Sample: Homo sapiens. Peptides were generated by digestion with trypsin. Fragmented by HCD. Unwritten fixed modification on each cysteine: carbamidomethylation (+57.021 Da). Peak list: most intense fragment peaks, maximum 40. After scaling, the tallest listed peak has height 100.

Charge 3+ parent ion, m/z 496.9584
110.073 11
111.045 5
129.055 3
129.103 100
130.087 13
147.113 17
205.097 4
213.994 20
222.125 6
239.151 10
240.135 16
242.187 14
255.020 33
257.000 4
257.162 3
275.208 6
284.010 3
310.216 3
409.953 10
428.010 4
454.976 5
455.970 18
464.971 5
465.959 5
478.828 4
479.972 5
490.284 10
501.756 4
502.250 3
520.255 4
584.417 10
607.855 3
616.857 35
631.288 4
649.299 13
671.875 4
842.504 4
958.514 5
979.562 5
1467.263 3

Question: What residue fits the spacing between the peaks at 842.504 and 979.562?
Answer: The gap equals 137.058 and corresponds to histidine (H), which has a residue mass of 137.059.

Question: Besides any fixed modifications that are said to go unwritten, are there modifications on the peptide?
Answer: No, there is none to report.

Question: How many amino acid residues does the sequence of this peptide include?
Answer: Length: 13 residues.

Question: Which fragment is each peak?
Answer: y1 at 147.11, y2 at 275.21, y5 at 584.42, y7 at 842.50, y8 at 979.56, y8²⁺ at 490.28, y11²⁺ at 616.86, b2 at 257.16, b9²⁺ at 501.76, b12²⁺ at 671.88, y1-H2O at 129.10, y1-NH3 at 130.09, y11-H2O²⁺ at 607.86, b2-H2O at 239.15, b2-NH3 at 240.14, int. PVL at 310.22, int. PGVHE at 520.26, int. PGVHEE at 649.30, immonium H at 110.07

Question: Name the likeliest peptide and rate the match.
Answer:
* KQPGVHEEPVLKK (confidence 0.99)